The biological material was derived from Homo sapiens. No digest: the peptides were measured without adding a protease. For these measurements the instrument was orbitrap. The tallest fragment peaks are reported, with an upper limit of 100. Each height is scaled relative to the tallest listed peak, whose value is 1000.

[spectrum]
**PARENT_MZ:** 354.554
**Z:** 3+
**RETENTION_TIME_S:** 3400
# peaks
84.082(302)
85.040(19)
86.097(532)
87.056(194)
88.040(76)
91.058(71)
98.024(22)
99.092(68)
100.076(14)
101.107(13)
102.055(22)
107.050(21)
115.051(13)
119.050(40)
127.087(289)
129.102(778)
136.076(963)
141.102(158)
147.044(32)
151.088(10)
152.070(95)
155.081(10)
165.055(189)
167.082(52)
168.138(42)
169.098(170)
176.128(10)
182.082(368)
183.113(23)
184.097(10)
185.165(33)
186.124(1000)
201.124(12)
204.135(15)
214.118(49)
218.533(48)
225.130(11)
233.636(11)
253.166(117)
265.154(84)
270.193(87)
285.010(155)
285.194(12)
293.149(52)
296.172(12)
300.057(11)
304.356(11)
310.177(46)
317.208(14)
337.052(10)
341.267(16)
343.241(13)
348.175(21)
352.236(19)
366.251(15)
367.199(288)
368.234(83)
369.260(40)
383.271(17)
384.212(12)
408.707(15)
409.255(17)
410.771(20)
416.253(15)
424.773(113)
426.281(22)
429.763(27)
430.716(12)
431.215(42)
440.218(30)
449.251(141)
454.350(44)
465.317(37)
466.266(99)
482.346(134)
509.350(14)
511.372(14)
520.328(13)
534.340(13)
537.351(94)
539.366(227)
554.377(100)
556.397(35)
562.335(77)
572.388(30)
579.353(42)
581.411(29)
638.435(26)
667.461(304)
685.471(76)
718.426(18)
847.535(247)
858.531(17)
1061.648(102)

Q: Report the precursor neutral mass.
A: Multiplying (m/z − 1.00728) by 3 gives a neutral mass of 1060.640 Da.

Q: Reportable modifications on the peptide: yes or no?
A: None to report.

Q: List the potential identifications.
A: NVIRLVGKY, 99%

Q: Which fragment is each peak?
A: 182.082 -> y1 +Y | 310.177 -> y2 +K | 367.199 -> y3 +G | 466.266 -> y4 +V | 233.636 -> y4^2 | 579.353 -> y5 +L | 368.234 -> y6^2 +R | 424.773 -> y7^2 +I | 214.118 -> b2 +NV | 293.149 -> y2-NH3 | 718.426 -> y6-NH3 | 416.253 -> y7-NH3^2 | 87.056 -> a1 | 186.124 -> a2 | 1061.648 -> parent | 270.193 -> int IR | 285.194 -> int VGK | 369.260 -> int VIR | 426.281 -> int RLVG | 482.346 -> int VIRL | 84.082 -> imm K-NH3 | 86.097 -> imm L/I | 101.107 -> imm K | 136.076 -> imm Y

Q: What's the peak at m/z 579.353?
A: m/z 579.353 is assigned as y5, that is, the last 5 residues (LVGKY), charge 1+.

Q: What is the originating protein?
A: Syndetin (VPS50, Q96JG6), residues 613 to 621.

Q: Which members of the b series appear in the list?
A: b2.

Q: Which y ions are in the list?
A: y1, y2, y3, y4, y5, y6 and y7.